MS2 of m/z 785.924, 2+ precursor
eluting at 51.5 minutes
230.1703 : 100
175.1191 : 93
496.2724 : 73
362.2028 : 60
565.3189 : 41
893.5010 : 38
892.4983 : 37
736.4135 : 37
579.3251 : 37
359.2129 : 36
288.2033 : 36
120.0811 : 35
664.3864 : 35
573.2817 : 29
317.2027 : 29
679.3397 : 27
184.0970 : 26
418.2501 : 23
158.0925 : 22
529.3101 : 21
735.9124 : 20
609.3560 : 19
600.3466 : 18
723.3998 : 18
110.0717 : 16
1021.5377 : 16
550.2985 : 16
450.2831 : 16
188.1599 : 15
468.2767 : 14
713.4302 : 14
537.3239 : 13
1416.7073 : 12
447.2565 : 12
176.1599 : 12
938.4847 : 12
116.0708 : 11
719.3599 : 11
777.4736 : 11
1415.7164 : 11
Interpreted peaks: {"y1 +R": 175.12, "y3 +FK[+100.0160]": 550.30, "y4 +E": 679.34, "b1 +[+229.1629]-S": 317.20, "b2 +T": 418.25, "b3 +F": 565.32, "b4 +V": 664.39, "b5 +L": 777.47, "b6 +D": 892.50, "b7 +E": 1021.54, "y1-NH3": 158.09, "a3": 537.32, "imm F": 120.08, "intact tag": 230.17, "b6 isotope": 893.50}
Potential peptides:
1. [+229.1629]-STFVLDEFK[+100.0160]R 85%
Modifications: a TMT 6/10/11-plex tag on the N-terminus and succinylation on K9
Formula: C69[13C]4H112N15[15N]O22
Calculated mass: 1569.8242 Da
Share of listed intensity explained: 48%
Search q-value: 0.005
Order not shown by the fragments: F8-K9

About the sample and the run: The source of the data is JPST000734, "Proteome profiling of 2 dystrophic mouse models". Sampled organism(s): Mus musculus. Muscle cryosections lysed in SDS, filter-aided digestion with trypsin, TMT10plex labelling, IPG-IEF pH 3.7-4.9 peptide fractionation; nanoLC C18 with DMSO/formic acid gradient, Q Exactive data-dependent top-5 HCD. Recorded for this sample: strain: C57BL/6 background; material: tibialis anterior muscle; health: mixed: healthy and Duchenne muscular dystrophy models; time: 80 weeks of age; multiplexed genotypes: wild type, mdx, mdx52 (3 mice each); fraction: IEF fraction 30. The proteins underwent trypsin digestion. Peptides were fragmented with HCD and the spectra were recorded on Q Exactive.